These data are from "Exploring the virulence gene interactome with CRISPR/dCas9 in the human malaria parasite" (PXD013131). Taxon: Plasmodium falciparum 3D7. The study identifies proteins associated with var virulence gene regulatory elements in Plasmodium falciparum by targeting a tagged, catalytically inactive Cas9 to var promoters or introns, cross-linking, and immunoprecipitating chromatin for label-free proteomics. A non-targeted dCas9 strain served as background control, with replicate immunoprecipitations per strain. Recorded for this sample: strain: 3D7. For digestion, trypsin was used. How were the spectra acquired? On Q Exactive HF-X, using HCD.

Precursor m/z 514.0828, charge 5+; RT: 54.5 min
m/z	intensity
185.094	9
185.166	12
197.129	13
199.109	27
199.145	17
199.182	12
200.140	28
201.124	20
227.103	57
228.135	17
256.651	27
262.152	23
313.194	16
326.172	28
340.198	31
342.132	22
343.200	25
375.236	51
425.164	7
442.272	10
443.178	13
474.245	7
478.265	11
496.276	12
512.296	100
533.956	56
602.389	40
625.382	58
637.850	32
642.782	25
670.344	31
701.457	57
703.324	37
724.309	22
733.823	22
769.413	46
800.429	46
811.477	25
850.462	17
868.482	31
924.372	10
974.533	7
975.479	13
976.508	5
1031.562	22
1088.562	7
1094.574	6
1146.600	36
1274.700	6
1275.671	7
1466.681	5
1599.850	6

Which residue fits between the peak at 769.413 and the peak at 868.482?
Gap of 99.069 observed, consistent with residue mass 99.068 for valine (V).

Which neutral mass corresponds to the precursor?
2565.378 Da, from (m/z − 1.00728) × 5.

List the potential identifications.
VVKPDETVVPEVKDGYSVIHLSR
Probability: 99%

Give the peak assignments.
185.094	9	?
185.166	12	?
197.129	13	internal-VP
199.109	27	internal-PE-CO
199.145	17	b2
199.182	12	?
200.140	28	?
201.124	20	internal-TV
227.103	57	internal-PE
228.135	17	?
256.651	27	y4++
262.152	23	y2
313.194	16	y5++
326.172	28	b6-NH3++
340.198	31	?
342.132	22	internal-PDE
343.200	25	internal-VKD
375.236	51	y3
425.164	7	?
442.272	10	?
443.178	13	internal-PDET
474.245	7	?
478.265	11	?
496.276	12	?
512.296	100	y4
533.956	56	y14+++
602.389	40	?
625.382	58	y5
637.850	32	y11++
642.782	25	?
670.344	31	?
701.457	57	?
703.324	37	?
724.309	22	?
733.823	22	?
769.413	46	b7
800.429	46	y14++
811.477	25	y7
850.462	17	b8-H2O
868.482	31	b8
924.372	10	?
974.533	7	?
975.479	13	?
976.508	5	?
1031.562	22	y9
1088.562	7	?
1094.574	6	?
1146.600	36	y10
1274.700	6	y11
1275.671	7	?
1466.681	5	?
1599.850	6	y14

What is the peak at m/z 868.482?
The peak at m/z 868.482 belongs to b8, i.e. the first 8 residues (VVKPDETV), charge 1+.

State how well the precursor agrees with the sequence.
Taking 514.0833 as the calculated m/z, the error equals -1.0 ppm.

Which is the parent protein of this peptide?
Nucleoplasmin-like domain-containing protein (PF3D7_0813300, C0H4U4), residues 6 to 28.

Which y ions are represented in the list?
y2, y3, y4, y5, y7, y9, y10, y11 and y14.